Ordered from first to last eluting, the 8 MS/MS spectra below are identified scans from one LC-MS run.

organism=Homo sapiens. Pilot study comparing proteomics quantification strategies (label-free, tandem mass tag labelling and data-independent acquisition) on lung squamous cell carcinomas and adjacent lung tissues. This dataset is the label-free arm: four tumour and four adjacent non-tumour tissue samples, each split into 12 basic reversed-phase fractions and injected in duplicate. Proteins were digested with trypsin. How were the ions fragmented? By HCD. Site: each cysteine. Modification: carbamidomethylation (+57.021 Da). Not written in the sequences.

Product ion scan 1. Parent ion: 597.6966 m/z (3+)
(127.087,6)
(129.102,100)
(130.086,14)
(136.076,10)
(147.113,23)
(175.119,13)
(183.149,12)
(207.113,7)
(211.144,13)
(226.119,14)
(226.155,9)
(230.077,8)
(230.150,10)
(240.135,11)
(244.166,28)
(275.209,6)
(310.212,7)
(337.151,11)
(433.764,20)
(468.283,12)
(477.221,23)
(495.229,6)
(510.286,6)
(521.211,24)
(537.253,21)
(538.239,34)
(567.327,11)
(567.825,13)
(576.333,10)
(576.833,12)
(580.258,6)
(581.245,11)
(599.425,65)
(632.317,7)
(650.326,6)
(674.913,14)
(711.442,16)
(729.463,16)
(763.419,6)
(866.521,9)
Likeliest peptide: [Carbamyl]-ATKVPLVAEKPLKEPK (prob. 90%)
Fragment matches:
(127.087,6) "?"
(129.102,100) "y1-H2O"
(130.086,14) "y1-NH3"
(136.076,10) "?"
(147.113,23) "y1"
(175.119,13) "?"
(183.149,12) "?"
(207.113,7) "?"
(211.144,13) "?"
(226.119,14) "?"
(226.155,9) "y2-H2O"
(230.077,8) "?"
(230.150,10) "?"
(240.135,11) "?"
(244.166,28) "y2"
(275.209,6) "?"
(310.212,7) "?"
(337.151,11) "?"
(433.764,20) "?"
(468.283,12) "?"
(477.221,23) "?"
(495.229,6) "?"
(510.286,6) "?"
(521.211,24) "?"
(537.253,21) "?"
(538.239,34) "?"
(567.327,11) "?"
(567.825,13) "?"
(576.333,10) "?"
(576.833,12) "?"
(580.258,6) "?"
(581.245,11) "?"
(599.425,65) "?"
(632.317,7) "?"
(650.326,6) "?"
(674.913,14) "y12^2"
(711.442,16) "y6"
(729.463,16) "?"
(763.419,6) "?"
(866.521,9) "?"

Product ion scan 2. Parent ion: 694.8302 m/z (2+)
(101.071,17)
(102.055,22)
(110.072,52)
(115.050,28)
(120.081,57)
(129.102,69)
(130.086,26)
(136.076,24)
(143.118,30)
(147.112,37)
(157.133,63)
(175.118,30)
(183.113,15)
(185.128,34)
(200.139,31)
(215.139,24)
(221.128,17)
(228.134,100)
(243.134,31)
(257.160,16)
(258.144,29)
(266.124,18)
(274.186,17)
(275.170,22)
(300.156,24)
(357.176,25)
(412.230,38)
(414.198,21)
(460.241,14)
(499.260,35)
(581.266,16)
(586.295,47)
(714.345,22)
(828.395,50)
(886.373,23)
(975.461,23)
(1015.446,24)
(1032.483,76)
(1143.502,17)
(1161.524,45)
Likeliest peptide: [Carbamyl]-AIEGFNQSSHQK (prob. 99%)
Fragment matches:
(101.071,17) "immonium Q"
(102.055,22) "immonium E"
(110.072,52) "immonium H"
(115.050,28) "b1"
(120.081,57) "immonium F"
(129.102,69) "y1-H2O"
(130.086,26) "y1-NH3"
(136.076,24) "?"
(143.118,30) "?"
(147.112,37) "y1"
(157.133,63) "?"
(175.118,30) "?"
(183.113,15) "?"
(185.128,34) "?"
(200.139,31) "a2"
(215.139,24) "IE-CO internal"
(221.128,17) "?"
(228.134,100) "b2"
(243.134,31) "IE internal"
(257.160,16) "y2-H2O"
(258.144,29) "y2-NH3"
(266.124,18) "HQ internal"
(274.186,17) "?"
(275.170,22) "y2"
(300.156,24) "IEG internal"
(357.176,25) "b3"
(412.230,38) "y3"
(414.198,21) "b4"
(460.241,14) "?"
(499.260,35) "y4"
(581.266,16) "y10^2"
(586.295,47) "y5"
(714.345,22) "y6"
(828.395,50) "y7"
(886.373,23) "?"
(975.461,23) "y8"
(1015.446,24) "y9-NH3"
(1032.483,76) "y9"
(1143.502,17) "?"
(1161.524,45) "y10"

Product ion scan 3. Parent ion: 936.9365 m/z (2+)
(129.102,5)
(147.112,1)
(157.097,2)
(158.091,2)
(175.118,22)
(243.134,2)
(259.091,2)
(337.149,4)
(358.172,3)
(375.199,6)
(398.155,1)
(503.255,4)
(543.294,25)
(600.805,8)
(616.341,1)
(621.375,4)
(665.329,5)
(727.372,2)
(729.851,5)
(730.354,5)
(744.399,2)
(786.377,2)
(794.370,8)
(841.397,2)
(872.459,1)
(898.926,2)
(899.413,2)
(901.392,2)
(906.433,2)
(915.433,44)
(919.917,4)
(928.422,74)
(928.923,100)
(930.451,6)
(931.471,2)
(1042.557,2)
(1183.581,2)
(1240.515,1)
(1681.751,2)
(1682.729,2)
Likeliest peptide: [Carbamyl]-LEEEEDRGQQLQAER (prob. 99%)
Fragment matches:
(129.102,5) "a1"
(147.112,1) "?"
(157.097,2) "b1"
(158.091,2) "y1-NH3"
(175.118,22) "y1"
(243.134,2) "?"
(259.091,2) "EE internal"
(337.149,4) "?"
(358.172,3) "y3-NH3"
(375.199,6) "y3"
(398.155,1) "?"
(503.255,4) "y4"
(543.294,25) "y9^2"
(600.805,8) "y10^2"
(616.341,1) "y5"
(621.375,4) "?"
(665.329,5) "y11^2"
(727.372,2) "y6-NH3"
(729.851,5) "y12^2"
(730.354,5) "y12^2 isotope"
(744.399,2) "y6"
(786.377,2) "?"
(794.370,8) "y13^2"
(841.397,2) "?"
(872.459,1) "y7"
(898.926,2) "?"
(899.413,2) "?"
(901.392,2) "?"
(906.433,2) "?"
(915.433,44) "?"
(919.917,4) "?"
(928.422,74) "precursor-NH3^2"
(928.923,100) "precursor-NH3^2 isotope"
(930.451,6) "?"
(931.471,2) "?"
(1042.557,2) "?"
(1183.581,2) "y10-NH3"
(1240.515,1) "b10-NH3"
(1681.751,2) "?"
(1682.729,2) "?"

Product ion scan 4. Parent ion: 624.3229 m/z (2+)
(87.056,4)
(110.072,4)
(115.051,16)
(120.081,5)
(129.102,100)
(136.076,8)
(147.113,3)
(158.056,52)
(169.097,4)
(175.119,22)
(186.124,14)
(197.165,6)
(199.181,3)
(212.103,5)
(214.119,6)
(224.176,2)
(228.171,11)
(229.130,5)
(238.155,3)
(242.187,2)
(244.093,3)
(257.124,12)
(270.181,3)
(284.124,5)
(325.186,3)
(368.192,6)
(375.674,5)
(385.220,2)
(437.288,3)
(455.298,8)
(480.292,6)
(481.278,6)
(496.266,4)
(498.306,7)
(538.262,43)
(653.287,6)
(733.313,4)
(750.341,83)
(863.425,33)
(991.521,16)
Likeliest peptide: [Carbamyl]-NVKLPDAYER (prob. 99%)
Fragment matches:
(87.056,4) "immonium N"
(110.072,4) "?"
(115.051,16) "?"
(120.081,5) "?"
(129.102,100) "?"
(136.076,8) "immonium Y"
(147.113,3) "?"
(158.056,52) "b1"
(169.097,4) "?"
(175.119,22) "y1"
(186.124,14) "?"
(197.165,6) "?"
(199.181,3) "?"
(212.103,5) "?"
(214.119,6) "?"
(224.176,2) "?"
(228.171,11) "VK internal"
(229.130,5) "a2"
(238.155,3) "?"
(242.187,2) "KL internal"
(244.093,3) "?"
(257.124,12) "b2"
(270.181,3) "?"
(284.124,5) "PDA internal"
(325.186,3) "?"
(368.192,6) "b3-NH3"
(375.674,5) "y6^2"
(385.220,2) "b3"
(437.288,3) "?"
(455.298,8) "?"
(480.292,6) "b4-H2O"
(481.278,6) "b4-NH3"
(496.266,4) "y8^2"
(498.306,7) "b4"
(538.262,43) "y4"
(653.287,6) "y5"
(733.313,4) "y6-NH3"
(750.341,83) "y6"
(863.425,33) "y7"
(991.521,16) "y8"

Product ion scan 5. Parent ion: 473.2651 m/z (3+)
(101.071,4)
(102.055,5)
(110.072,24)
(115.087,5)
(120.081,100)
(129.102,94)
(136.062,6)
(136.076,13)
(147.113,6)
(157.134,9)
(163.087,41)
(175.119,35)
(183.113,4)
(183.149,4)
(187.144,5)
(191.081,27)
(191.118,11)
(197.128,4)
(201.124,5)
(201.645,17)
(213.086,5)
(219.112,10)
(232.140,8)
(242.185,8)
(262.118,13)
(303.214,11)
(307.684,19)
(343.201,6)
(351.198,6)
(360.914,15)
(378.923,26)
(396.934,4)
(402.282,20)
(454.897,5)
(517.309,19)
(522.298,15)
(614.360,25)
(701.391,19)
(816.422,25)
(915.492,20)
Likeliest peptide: [Carbamyl]-FALKVDSPDVKR (prob. 99%)
Fragment matches:
(101.071,4) "?"
(102.055,5) "?"
(110.072,24) "?"
(115.087,5) "?"
(120.081,100) "immonium F"
(129.102,94) "?"
(136.062,6) "?"
(136.076,13) "?"
(147.113,6) "?"
(157.134,9) "?"
(163.087,41) "a1"
(175.119,35) "y1"
(183.113,4) "?"
(183.149,4) "?"
(187.144,5) "?"
(191.081,27) "b1"
(191.118,11) "?"
(197.128,4) "?"
(201.124,5) "?"
(201.645,17) "y3^2"
(213.086,5) "PD internal"
(219.112,10) "?"
(232.140,8) "?"
(242.185,8) "LK internal"
(262.118,13) "b2"
(303.214,11) "y2"
(307.684,19) "y5^2"
(343.201,6) "?"
(351.198,6) "y6^2"
(360.914,15) "?"
(378.923,26) "?"
(396.934,4) "?"
(402.282,20) "y3"
(454.897,5) "?"
(517.309,19) "y4"
(522.298,15) "y9^2"
(614.360,25) "y5"
(701.391,19) "y6"
(816.422,25) "y7"
(915.492,20) "y8"

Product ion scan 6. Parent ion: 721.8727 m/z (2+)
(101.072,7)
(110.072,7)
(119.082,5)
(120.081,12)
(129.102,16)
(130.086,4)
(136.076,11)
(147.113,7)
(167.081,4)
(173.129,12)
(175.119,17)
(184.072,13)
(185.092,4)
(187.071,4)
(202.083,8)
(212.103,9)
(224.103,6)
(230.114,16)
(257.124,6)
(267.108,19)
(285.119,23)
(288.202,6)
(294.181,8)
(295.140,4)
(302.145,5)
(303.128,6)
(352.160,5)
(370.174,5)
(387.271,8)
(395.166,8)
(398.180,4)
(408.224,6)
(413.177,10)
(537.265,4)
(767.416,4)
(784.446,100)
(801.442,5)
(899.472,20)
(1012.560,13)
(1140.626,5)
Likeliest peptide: [Carbamyl]-GTTQIDPNWVIR (prob. 99%)
Fragment matches:
(101.072,7) "immonium Q"
(110.072,7) "?"
(119.082,5) "?"
(120.081,12) "?"
(129.102,16) "?"
(130.086,4) "?"
(136.076,11) "?"
(147.113,7) "?"
(167.081,4) "?"
(173.129,12) "?"
(175.119,17) "y1"
(184.072,13) "b2-H2O"
(185.092,4) "?"
(187.071,4) "?"
(202.083,8) "b2"
(212.103,9) "PN internal"
(224.103,6) "?"
(230.114,16) "TQ internal"
(257.124,6) "?"
(267.108,19) "?"
(285.119,23) "b3-H2O"
(288.202,6) "y2"
(294.181,8) "?"
(295.140,4) "?"
(302.145,5) "?"
(303.128,6) "b3"
(352.160,5) "?"
(370.174,5) "?"
(387.271,8) "y3"
(395.166,8) "?"
(398.180,4) "PNW internal"
(408.224,6) "?"
(413.177,10) "b4-H2O"
(537.265,4) "?"
(767.416,4) "y6-NH3"
(784.446,100) "y6"
(801.442,5) "?"
(899.472,20) "y7"
(1012.560,13) "y8"
(1140.626,5) "y9"

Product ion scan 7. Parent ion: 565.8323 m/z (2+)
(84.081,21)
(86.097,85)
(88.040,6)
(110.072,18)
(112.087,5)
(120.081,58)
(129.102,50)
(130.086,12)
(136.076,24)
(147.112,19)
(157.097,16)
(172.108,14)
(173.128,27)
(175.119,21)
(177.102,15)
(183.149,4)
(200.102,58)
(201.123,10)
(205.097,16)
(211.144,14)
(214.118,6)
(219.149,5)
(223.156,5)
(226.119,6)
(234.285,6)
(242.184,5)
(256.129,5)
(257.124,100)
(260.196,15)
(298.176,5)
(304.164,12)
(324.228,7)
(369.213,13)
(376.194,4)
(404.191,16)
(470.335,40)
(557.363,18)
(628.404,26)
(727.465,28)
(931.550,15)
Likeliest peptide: [Carbamyl]-GVGFVASPLLK (prob. 99%)
Fragment matches:
(84.081,21) "immonium K-NH3"
(86.097,85) "immonium L/I"
(88.040,6) "?"
(110.072,18) "?"
(112.087,5) "?"
(120.081,58) "immonium F"
(129.102,50) "y1-H2O"
(130.086,12) "y1-NH3"
(136.076,24) "?"
(147.112,19) "y1"
(157.097,16) "VG internal"
(172.108,14) "a2"
(173.128,27) "?"
(175.119,21) "?"
(177.102,15) "GF-CO internal"
(183.149,4) "PL-CO internal"
(200.102,58) "b2"
(201.123,10) "?"
(205.097,16) "GF internal"
(211.144,14) "PL internal"
(214.118,6) "?"
(219.149,5) "?"
(223.156,5) "?"
(226.119,6) "?"
(234.285,6) "?"
(242.184,5) "y2-H2O"
(256.129,5) "ASP internal"
(257.124,100) "b3"
(260.196,15) "y2"
(298.176,5) "SPL internal"
(304.164,12) "VGF internal"
(324.228,7) "PLL internal"
(369.213,13) "ASPL internal"
(376.194,4) "a4"
(404.191,16) "b4"
(470.335,40) "y4"
(557.363,18) "y5"
(628.404,26) "y6"
(727.465,28) "y7"
(931.550,15) "y9"

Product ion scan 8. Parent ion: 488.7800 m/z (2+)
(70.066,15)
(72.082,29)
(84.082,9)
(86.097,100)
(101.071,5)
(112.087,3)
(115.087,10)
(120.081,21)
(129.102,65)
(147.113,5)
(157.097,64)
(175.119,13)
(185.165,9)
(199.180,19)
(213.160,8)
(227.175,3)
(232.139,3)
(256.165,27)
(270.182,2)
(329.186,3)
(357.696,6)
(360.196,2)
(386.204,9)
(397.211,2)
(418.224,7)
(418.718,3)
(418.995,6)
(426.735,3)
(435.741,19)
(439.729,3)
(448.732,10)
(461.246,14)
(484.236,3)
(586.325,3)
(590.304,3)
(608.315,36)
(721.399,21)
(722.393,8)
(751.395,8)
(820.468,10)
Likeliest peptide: [Carbamyl]-IVIFTQGR (prob. 90%)
Fragment matches:
(70.066,15) "?"
(72.082,29) "immonium V"
(84.082,9) "?"
(86.097,100) "immonium L/I"
(101.071,5) "immonium Q"
(112.087,3) "immonium R-NH3"
(115.087,10) "?"
(120.081,21) "immonium F"
(129.102,65) "a1"
(147.113,5) "?"
(157.097,64) "b1"
(175.119,13) "y1"
(185.165,9) "VI-CO internal"
(199.180,19) "?"
(213.160,8) "VI internal"
(227.175,3) "?"
(232.139,3) "y2"
(256.165,27) "b2"
(270.182,2) "?"
(329.186,3) "?"
(357.696,6) "?"
(360.196,2) "y3"
(386.204,9) "?"
(397.211,2) "?"
(418.224,7) "?"
(418.718,3) "?"
(418.995,6) "?"
(426.735,3) "?"
(435.741,19) "?"
(439.729,3) "?"
(448.732,10) "?"
(461.246,14) "y4"
(484.236,3) "?"
(586.325,3) "?"
(590.304,3) "y5-H2O"
(608.315,36) "y5"
(721.399,21) "y6"
(722.393,8) "?"
(751.395,8) "?"
(820.468,10) "y7"